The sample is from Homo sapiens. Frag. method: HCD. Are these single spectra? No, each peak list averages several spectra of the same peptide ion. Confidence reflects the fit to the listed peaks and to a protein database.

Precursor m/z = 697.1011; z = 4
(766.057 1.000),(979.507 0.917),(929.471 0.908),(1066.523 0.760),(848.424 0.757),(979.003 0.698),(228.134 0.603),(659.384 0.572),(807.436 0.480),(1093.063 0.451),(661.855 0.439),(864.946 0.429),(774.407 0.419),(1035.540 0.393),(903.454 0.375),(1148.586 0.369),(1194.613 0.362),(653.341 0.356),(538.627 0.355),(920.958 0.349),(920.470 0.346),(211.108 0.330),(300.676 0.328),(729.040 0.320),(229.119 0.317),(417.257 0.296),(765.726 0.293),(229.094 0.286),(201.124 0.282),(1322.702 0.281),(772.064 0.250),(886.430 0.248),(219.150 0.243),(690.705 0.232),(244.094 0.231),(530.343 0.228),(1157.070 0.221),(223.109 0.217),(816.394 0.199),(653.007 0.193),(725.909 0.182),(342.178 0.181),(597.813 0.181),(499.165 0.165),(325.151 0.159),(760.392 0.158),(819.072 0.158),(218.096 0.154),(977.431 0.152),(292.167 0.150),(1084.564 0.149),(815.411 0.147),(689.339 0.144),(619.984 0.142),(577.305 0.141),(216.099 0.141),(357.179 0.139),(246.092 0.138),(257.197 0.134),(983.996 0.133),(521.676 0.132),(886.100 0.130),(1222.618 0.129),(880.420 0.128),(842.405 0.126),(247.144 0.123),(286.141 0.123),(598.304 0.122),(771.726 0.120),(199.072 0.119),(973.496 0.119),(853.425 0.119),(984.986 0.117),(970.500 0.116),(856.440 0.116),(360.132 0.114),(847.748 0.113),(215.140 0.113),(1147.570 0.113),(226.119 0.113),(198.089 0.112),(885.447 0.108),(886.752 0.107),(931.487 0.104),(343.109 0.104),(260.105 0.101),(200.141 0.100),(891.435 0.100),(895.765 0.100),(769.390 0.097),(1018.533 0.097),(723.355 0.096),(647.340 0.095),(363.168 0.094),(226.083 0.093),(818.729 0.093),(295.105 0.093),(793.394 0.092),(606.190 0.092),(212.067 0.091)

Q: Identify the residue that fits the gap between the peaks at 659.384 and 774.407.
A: Observed 115.023, residue mass 115.027, matched to aspartate (D).

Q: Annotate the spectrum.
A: 979.507 = y15 2+ isotope | 929.471 = y14 2+ | 1066.523 = y8 | 979.003 = y15 2+ | 228.134 = b2 | 659.384 = y5 | 807.436 = y12 2+ | 1093.063 = y17 2+ | 661.855 = y10 2+ | 864.946 = y13 2+ | 774.407 = y6 | 1035.540 = y16 2+ | 903.454 = y7 | 1148.586 = y18-NH3 2+ | 1194.613 = y9 | 653.341 = y10-NH3 2+ | 538.627 = y12 3+ | 920.958 = y14-NH3 2+ | 920.470 = y14-H2O 2+ | 211.108 = b2-NH3 | 729.040 = y17 3+ | 229.119 = internal DL | 417.257 = y3 | 229.094 = internal NN | 201.124 = internal DL-CO | 1322.702 = y10 | 772.064 = y18 3+ isotope | 886.430 = y7-NH3 | 690.705 = y16 3+ | 244.094 = internal QD | 530.343 = y4 | 1157.070 = y18 2+ | 653.007 = y15 3+ | 725.909 = y11 2+ | 342.178 = b3 | 597.813 = y9 2+ | 325.151 = b3-NH3 | 218.096 = internal NM-CO | 292.167 = internal YK | 1084.564 = y17-NH3 2+ | 815.411 = y19 3+ | 619.984 = y14 3+ | 216.099 = internal QD-CO | 357.179 = internal QDL | 246.092 = internal NM | 257.197 = internal KK | 1222.618 = y19 2+ | 598.304 = y9 2+ isotope | 771.726 = y18 3+ | 853.425 = y20 3+ | 970.500 = y15-NH3 2+ | 856.440 = y13-NH3 2+ | 360.132 = internal NNM | 885.447 = y7-H2O | 260.105 = internal MQ | 200.141 = a2 | 891.435 = y21 3+ | 723.355 = b12-H2O 2+

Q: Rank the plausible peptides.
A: LNNMQDLVEDYKKKYEDEINKR
Chance of being right: 99%

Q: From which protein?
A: Keratin, type II cytoskeletal 2 epidermal (KRT2, P35908), residues 254 to 275.

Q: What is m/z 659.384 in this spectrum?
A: The peak at m/z 659.384 is assigned to y5, which represents the last 5 residues (EINKR), charge 1+.

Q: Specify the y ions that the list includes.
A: y3, y4, y5, y6, y7, y8, y9, y10, y11, y12, y13, y14, y15, y16, y17, y18, y19, y20 and y21.

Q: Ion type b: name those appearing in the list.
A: b2 and b3.